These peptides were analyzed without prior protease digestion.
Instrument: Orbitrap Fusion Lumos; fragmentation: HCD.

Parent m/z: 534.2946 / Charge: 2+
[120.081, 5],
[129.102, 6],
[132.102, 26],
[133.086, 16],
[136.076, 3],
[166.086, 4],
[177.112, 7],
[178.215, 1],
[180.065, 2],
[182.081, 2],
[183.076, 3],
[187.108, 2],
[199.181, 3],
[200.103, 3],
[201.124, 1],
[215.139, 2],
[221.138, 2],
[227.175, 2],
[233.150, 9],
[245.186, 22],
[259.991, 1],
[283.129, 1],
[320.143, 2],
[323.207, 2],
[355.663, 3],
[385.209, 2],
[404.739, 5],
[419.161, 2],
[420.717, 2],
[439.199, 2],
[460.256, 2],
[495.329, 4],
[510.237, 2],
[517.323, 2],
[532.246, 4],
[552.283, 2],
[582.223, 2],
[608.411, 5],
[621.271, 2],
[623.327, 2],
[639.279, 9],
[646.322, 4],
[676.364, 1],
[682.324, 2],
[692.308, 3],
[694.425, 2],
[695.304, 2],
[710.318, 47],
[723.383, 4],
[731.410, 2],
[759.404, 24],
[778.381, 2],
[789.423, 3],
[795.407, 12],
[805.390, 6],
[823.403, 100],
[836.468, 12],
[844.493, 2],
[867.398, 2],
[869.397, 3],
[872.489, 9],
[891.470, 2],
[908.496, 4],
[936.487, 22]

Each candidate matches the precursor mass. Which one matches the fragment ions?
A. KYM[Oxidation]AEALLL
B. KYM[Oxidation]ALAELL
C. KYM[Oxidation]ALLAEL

Answer: A

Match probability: 99%
Matched peaks:
132.102  y1
245.186  y2
439.199  b3
510.237  b4
639.279  b5
320.143  b5++
710.318  b6
355.663  b6++
823.403  b7
936.487  b8
227.175  y2-H2O
621.271  b5-H2O
646.322  b6-CH4SO
692.308  b6-H2O
759.404  b7-CH4SO
805.390  b7-H2O
872.489  b8-CH4SO
682.324  a6
795.407  a7
908.496  a8
385.209  internal AEAL
419.161  internal M[Oxidation]AEA
136.076  immonium Y